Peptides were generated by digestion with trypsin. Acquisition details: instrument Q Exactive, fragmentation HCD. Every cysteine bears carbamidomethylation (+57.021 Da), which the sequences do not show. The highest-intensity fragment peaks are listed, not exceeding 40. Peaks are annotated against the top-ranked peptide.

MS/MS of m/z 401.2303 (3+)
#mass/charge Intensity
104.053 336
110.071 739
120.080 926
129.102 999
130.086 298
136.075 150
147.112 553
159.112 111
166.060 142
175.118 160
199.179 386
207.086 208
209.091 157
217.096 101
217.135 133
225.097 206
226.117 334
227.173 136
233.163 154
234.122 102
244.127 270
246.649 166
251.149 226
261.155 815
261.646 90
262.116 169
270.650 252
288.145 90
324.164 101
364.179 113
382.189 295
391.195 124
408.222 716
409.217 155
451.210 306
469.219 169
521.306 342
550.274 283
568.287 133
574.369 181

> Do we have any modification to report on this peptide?
No, none to report.

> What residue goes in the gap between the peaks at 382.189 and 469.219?
The residue matching the gap of 87.030 is serine (S), residue mass 87.032.

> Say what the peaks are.
147.112 y1+ +K; 261.155 y2+ +N; 408.222 y3+ +F; 521.306 y4+ +I; 382.189 b3+ +MIH; 469.219 b4+ +S; 568.287 b5+ +V; 129.102 y1-H2O+; 130.086 y1-NH3+; 244.127 y2-NH3+; 391.195 y3-NH3+; 364.179 b3-H2O+; 451.210 b4-H2O+; 550.274 b5-H2O+; 217.135 a2+; 199.179 LI-CO internal; 207.086 HS-H2O internal; 225.097 HS internal; 227.173 LI internal; 234.122 FN-CO internal; 251.149 IH internal; 262.116 FN internal; 324.164 HSV internal; 104.053 imm. M; 110.071 imm. H; 120.080 imm. F

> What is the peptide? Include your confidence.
{"MIHSVLIFNK": "99%"}

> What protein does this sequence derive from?
AP-3 complex subunit sigma (DASC09_036910, A0AAV5QP24, Saccharomycopsis crataegensis), residues 1 to 10.

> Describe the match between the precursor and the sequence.
The calculated m/z is 401.2302, so the error is +0.1 ppm.